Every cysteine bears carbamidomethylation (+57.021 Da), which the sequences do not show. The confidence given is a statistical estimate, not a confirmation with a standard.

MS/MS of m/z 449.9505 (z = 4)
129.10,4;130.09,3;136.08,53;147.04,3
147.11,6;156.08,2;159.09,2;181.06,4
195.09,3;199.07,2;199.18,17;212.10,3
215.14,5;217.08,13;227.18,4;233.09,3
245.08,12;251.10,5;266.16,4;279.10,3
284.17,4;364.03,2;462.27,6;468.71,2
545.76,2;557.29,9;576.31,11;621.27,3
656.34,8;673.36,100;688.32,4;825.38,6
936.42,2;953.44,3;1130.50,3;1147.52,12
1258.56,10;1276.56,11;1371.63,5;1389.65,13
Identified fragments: 147.11 is y1 | 284.17 is y2 | 557.29 is y4 | 688.32 is y5 | 825.38 is y6 | 953.44 is y7 | 545.76 is y8++ | 1147.52 is y9 | 1276.56 is y10 | 1389.65 is y11 | 279.10 is b2 | 129.10 is y1-H2O | 130.09 is y1-NH3 | 266.16 is y2-H2O | 936.42 is y7-NH3 | 468.71 is y7-NH3++ | 1130.50 is y9-NH3 | 1258.56 is y10-H2O | 1371.63 is y11-H2O | 251.10 is a2 | 195.09 is internal GH | 217.08 is internal DE-CO | 245.08 is internal DE | 136.08 is Imm-Y | 159.09 is Imm-W
Top hit: YDELEGHQHMSWHK [99%]
Formula: C79H109N23O24S
Precursor error: -0.4 ppm
Intensity explained: 53%
Bonds covered: 11 of 13
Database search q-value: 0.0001
Taxon: Trichoplusia ni
Observed mass: 1795.773 Da

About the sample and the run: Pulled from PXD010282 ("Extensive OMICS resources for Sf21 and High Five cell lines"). The study's record names Spodoptera frugiperda and Trichoplusia ni. Sample conditions: strain: High Five; material: cells; extract: tryptic peptides, high pH reversed-phase prefractionated; method: MaxQuant Andromeda peak list, HCD FTMS. Proteolytic enzyme: trypsin. Fragment m/z values are singly charged equivalents where a charge could be assigned, and as recorded otherwise.